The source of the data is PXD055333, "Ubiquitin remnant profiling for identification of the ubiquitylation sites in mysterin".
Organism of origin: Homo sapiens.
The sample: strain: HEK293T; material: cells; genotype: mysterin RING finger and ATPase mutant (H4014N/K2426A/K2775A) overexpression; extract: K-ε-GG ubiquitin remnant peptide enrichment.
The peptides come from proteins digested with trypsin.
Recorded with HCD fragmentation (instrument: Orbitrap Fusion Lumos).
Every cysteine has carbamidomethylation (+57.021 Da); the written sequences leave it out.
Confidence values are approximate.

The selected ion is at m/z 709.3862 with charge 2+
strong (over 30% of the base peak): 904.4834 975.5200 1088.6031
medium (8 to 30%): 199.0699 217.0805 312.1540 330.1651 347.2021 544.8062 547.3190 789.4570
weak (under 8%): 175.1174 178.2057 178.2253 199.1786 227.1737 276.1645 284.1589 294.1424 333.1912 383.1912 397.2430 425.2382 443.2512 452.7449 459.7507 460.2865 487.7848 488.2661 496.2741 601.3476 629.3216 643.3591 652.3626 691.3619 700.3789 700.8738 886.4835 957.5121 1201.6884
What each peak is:
ion	m/z
y1 +R	175.1174
y2 +T	276.1645
y3 +A	347.2021
y4 +L	460.2865
y5 +S	547.3190
y6 +K(gg)	789.4570
y7 +D	904.4834
y7^2	452.7449
y8 +A	975.5200
y8^2	488.2661
y9 +L	1088.6031
y9^2	544.8062
y10 +I	1201.6884
y10^2	601.3476
b2 +ES	217.0805
b3 +I	330.1651
b4 +L	443.2512
y8-H2O	957.5121
b2-H2O	199.0699
b3-H2O	312.1540
b4-H2O	425.2382
b5-H2O	496.2741
prec-H2O^2	700.3789
prec-NH3^2	700.8738
int. IL-CO	199.1786
int. IL	227.1737
First choice: ESILADK(gg)SLATR
Probability: 99%
Mods: a diglycine remnant of ubiquitin on K7
Chemical formula: C59H104N18O22
Calculated monoisotopic mass: 1416.7573 Da
Mass error: +0.4 ppm
Matched intensity: 88%
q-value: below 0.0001
Order not fixed by the main ion series: E1-S2